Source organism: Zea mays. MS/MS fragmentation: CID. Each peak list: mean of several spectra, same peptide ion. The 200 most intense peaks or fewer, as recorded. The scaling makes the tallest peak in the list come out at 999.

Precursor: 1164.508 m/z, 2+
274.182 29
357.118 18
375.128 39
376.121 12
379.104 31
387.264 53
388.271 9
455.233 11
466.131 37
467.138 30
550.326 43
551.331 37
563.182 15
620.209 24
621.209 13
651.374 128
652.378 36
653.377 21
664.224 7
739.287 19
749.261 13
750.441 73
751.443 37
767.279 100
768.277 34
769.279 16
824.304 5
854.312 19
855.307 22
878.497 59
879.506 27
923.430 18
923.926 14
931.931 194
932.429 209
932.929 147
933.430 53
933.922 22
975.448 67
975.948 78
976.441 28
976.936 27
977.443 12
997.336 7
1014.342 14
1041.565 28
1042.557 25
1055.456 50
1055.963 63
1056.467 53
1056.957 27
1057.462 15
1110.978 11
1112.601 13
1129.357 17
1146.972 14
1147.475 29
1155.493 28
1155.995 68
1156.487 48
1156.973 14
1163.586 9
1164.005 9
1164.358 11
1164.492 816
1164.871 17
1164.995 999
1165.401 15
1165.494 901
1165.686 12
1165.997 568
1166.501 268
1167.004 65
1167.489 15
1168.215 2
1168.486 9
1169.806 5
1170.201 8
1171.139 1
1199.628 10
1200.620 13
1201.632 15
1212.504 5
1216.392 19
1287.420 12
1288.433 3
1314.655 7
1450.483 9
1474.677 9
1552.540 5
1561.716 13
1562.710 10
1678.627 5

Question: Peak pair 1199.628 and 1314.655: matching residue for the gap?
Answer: That is a gap of 115.027, so it matches aspartate (D) (residue mass 115.027).

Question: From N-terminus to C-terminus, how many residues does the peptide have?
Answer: 20 residues long.

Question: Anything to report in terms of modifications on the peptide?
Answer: Yes, the following: carbamidomethylation on C3 and carbamidomethylation on C9.

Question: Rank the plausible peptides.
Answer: SMC(cam)SPGFSC(cam)DSAYQVTYIVR, probability 99%

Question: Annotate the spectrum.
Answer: p++ isotope = 1164.995, p++ 2nd isotope = 1165.494, p++ = 1164.492, p++ 3rd isotope = 1165.997, y16++ isotope = 932.429, y16++ = 931.931, y16++ 2nd isotope = 932.929, y5+ = 651.374, b7+ = 767.279, y17++ isotope = 975.948, y6+ = 750.441, p-NH3++ = 1155.995, y17++ = 975.448, y18++ isotope = 1055.963, y7+ = 878.497, y18++ 2nd isotope = 1056.467, y3+ = 387.264, y16++ 3rd isotope = 933.430, y18++ = 1055.456, p-NH3++ isotope = 1156.487, y4+ = 550.326, b4+ = 466.131, y6+ isotope = 751.443, y5+ isotope = 652.378, b7+ isotope = 768.277, b3+ = 379.104, y2+ = 274.182, y8+ = 1041.565, p-H2O++ = 1155.493, y17++ 2nd isotope = 976.441, y17++ 3rd isotope = 976.936, y18++ 3rd isotope = 1056.957, y7+ isotope = 879.506, y8+ isotope = 1042.557, b6+ = 620.209, y5+ 2nd isotope = 653.377, a7+ = 739.287, b11+ = 1216.392, b8+ = 854.312, y16-NH3++ = 923.430, b10+ = 1129.357, b7+ 2nd isotope = 769.279, b5+ = 563.182, y10+ 2nd isotope = 1201.632, p-NH3++ 2nd isotope = 1156.973, b9+ = 1014.342, y16-NH3++ isotope = 923.926, b6+ isotope = 621.209, y9+ = 1112.601, y13+ = 1561.716, b7-H2O+ = 749.261, y10+ isotope = 1200.620, b12+ = 1287.420, y13+ isotope = 1562.710, y10+ = 1199.628, y3+ isotope = 388.271, b13+ = 1450.483, y12+ = 1474.677, y11+ = 1314.655, int. PGFSC(cam)D = 664.224, b12+ isotope = 1288.433

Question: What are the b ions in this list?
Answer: b3, b4, b5, b6, b7, b8, b9, b10, b11, b12 and b13.

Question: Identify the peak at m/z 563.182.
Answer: The peak at m/z 563.182 comes from b5+, that is, the first 5 residues (SMCSP), charge 1+.

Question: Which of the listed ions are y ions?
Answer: y2, y3, y4, y5, y6, y7, y8, y9, y10, y11, y12, y13, y16, y17 and y18.